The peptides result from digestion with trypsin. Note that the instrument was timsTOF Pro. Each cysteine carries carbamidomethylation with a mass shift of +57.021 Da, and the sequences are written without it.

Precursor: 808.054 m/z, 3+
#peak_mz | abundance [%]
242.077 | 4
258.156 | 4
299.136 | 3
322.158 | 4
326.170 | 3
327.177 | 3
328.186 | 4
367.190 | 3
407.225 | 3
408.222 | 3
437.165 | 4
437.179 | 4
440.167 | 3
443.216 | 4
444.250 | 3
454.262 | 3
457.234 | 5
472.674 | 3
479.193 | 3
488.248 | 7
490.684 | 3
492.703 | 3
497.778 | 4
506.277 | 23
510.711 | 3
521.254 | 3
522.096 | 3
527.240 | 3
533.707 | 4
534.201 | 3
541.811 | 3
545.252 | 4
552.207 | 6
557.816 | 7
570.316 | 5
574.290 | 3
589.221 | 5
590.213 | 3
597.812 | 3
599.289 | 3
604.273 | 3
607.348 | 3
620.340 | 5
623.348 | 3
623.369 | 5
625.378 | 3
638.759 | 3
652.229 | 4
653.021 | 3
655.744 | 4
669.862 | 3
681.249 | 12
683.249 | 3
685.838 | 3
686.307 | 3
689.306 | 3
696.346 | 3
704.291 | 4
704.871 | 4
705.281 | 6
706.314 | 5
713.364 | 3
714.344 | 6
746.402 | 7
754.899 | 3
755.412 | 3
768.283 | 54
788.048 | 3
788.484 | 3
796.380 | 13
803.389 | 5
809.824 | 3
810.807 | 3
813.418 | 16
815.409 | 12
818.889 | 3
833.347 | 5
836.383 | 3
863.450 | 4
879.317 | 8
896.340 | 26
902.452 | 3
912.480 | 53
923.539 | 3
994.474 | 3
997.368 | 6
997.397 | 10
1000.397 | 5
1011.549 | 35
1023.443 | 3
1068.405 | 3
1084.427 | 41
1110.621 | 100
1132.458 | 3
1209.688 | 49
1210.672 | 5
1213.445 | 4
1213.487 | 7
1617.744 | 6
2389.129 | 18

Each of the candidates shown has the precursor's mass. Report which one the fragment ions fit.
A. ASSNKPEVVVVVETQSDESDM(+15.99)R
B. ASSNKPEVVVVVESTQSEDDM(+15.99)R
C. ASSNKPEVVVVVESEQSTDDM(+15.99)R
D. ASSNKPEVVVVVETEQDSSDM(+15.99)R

Answer: B

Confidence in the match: almost certain, 99%
Peak labels: [(322.158, "y2 +M(+15.99)R"), (437.179, "y3 +D"), (552.207, "y4 +D"), (681.249, "y5 +E"), (768.283, "y6 +S"), (896.340, "y7 +Q"), (997.397, "y8 +T"), (1084.427, "y9 +S"), (1213.445, "y10 +E"), (706.314, "y12²⁺ +VV"), (488.248, "b5"), (714.344, "b7 +PE"), (813.418, "b8 +V"), (912.480, "b9 +V"), (1011.549, "b10 +V"), (506.277, "b10²⁺"), (1110.621, "b11 +V"), (1209.688, "b12 +V"), (669.862, "b13²⁺ +E"), (258.156, "y2-CH4SO"), (534.201, "y4-H2O"), (704.291, "y6-CH4SO"), (879.317, "y7-NH3"), (440.167, "y7-NH3²⁺"), (490.684, "y8-NH3²⁺"), (533.707, "y9-H2O²⁺"), (796.380, "b8-NH3"), (704.871, "b14-NH3²⁺"), (754.899, "b15-H2O²⁺"), (326.170, "PEV internal"), (328.186, "EVV internal")]